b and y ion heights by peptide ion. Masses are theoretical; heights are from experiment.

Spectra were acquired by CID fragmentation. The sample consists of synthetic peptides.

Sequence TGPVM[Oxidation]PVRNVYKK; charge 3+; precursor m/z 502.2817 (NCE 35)
159.076 = 5 = b2
575.824 = 24 = y9^2
625.358 = 19 = y10^2
673.884 = 100 = y11^2
679.866 = 14 = b12^2
702.395 = 24 = y12^2

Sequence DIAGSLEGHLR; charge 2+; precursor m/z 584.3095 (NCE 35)
175.119 = 4 = y1
229.118 = 14 = b2
288.203 = 9 = y2
300.155 = 6 = b3
357.177 = 4 = b4
362.709 = 4 = y6^2
406.225 = 5 = y7^2
425.262 = 12 = y3
434.735 = 29 = y8^2
440.712 = 6 = b9^2
444.209 = 6 = b5
470.254 = 100 = y9^2
482.283 = 42 = y4
497.254 = 3 = b10^2
526.796 = 17 = y10^2
557.293 = 13 = b6
611.326 = 40 = y5
686.336 = 33 = b7
724.410 = 32 = y6
743.357 = 1 = b8
811.442 = 19 = y7
868.464 = 47 = y8
880.416 = 8 = b9
939.501 = 46 = y9
993.500 = 11 = b10

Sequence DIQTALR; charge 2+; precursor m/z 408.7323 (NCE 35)
175.119 = 6 = y1
229.118 = 41 = b2
288.203 = 9 = y2
294.677 = 42 = y5^2
357.177 = 23 = b3
359.240 = 12 = y3
458.225 = 8 = b4
460.288 = 47 = y4
529.262 = 5 = b5
588.346 = 100 = y5
642.346 = 5 = b6

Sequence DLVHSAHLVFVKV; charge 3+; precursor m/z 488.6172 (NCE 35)
229.118 = 50 = b2
246.181 = 22 = y2
296.197 = 3 = y5^2
328.187 = 9 = b3
345.250 = 7 = y3
352.739 = 6 = y6^2
380.690 = 83 = b7^2
421.268 = 11 = y7^2
437.233 = 79 = b8^2
456.787 = 9 = y8^2
465.246 = 14 = b4
492.318 = 14 = y4
500.303 = 25 = y9^2
552.278 = 8 = b5
560.301 = 100 = b10^2
568.832 = 90 = y10^2
591.386 = 56 = y5
609.835 = 54 = b11^2
618.367 = 87 = y11^2
623.315 = 7 = b6
673.883 = 28 = b12^2
674.909 = 9 = y12^2
704.471 = 23 = y6
760.374 = 37 = b7
841.529 = 2 = y7
873.458 = 6 = b8
912.567 = 2 = y8
972.526 = 10 = b9
999.599 = 6 = y9
1119.595 = 6 = b10
1218.663 = 7 = b11

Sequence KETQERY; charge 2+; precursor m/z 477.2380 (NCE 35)
182.081 = 5 = y1
258.145 = 8 = b2
338.182 = 18 = y2
359.193 = 5 = b3
386.701 = 26 = b6^2
413.190 = 1 = y6^2
467.225 = 11 = y3
595.283 = 14 = y4
616.294 = 7 = b5
696.331 = 98 = y5
825.374 = 100 = y6

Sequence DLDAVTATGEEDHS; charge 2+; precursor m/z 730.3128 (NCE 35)
229.118 = 3 = b2
344.145 = 9 = b3
358.136 = 1 = y3
387.649 = 2 = y7^2
415.182 = 20 = b4
487.178 = 7 = y4
514.251 = 34 = b5
615.298 = 17 = b6
616.221 = 14 = y5
672.799 = 2 = y13^2
673.242 = 51 = y6
677.792 = 5 = b13^2
686.336 = 17 = b7
774.290 = 46 = y7
787.383 = 27 = b8
844.405 = 3 = b9
845.327 = 32 = y8
946.375 = 100 = y9
973.447 = 5 = b10
1045.443 = 17 = y10
1102.490 = 2 = b11
1116.480 = 5 = y11
1231.507 = 5 = y12

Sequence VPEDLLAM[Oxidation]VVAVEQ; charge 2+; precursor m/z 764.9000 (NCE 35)
276.119 = 17 = y2
375.187 = 7 = y3
446.225 = 16 = y4
545.293 = 9 = y5
554.282 = 2 = b5
644.361 = 7 = y6
667.366 = 8 = b6
738.403 = 5 = b7
791.397 = 4 = y7
862.434 = 6 = y8
885.439 = 7 = b8
975.518 = 3 = y9
984.507 = 14 = b9
1083.575 = 34 = b10
1154.613 = 27 = b11
1253.681 = 100 = b12
1382.724 = 21 = b13

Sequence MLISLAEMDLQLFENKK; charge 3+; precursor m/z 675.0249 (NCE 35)
245.132 = 6 = b2
358.216 = 2 = b3
445.248 = 2 = b4
510.298 = 1 = y8^2
558.332 = 3 = b5
567.811 = 2 = y9^2
633.332 = 2 = y10^2
665.362 = 9 = y5
697.853 = 5 = y11^2
733.371 = 18 = y12^2
789.913 = 10 = y13^2
833.429 = 45 = y14^2
889.971 = 100 = y15^2
946.514 = 16 = y16^2

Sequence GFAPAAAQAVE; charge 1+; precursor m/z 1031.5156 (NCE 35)
446.225 = 2 = y4
515.261 = 3 = b6
517.262 = 2 = y5
586.298 = 7 = b7
588.299 = 2 = y6
714.357 = 16 = b8
756.389 = 39 = y8
785.394 = 40 = b9
827.426 = 15 = y9
884.462 = 100 = b10

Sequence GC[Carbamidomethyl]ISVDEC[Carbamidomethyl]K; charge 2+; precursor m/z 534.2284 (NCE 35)
218.059 = 29 = b2
307.143 = 5 = y2
331.143 = 19 = b3
418.175 = 9 = b4
425.702 = 3 = y7^2
436.186 = 9 = y3
505.718 = 2 = y8^2
517.244 = 7 = b5
551.213 = 28 = y4
632.271 = 6 = b6
650.281 = 16 = y5
737.313 = 100 = y6
761.313 = 2 = b7
850.398 = 48 = y7
921.344 = 3 = b8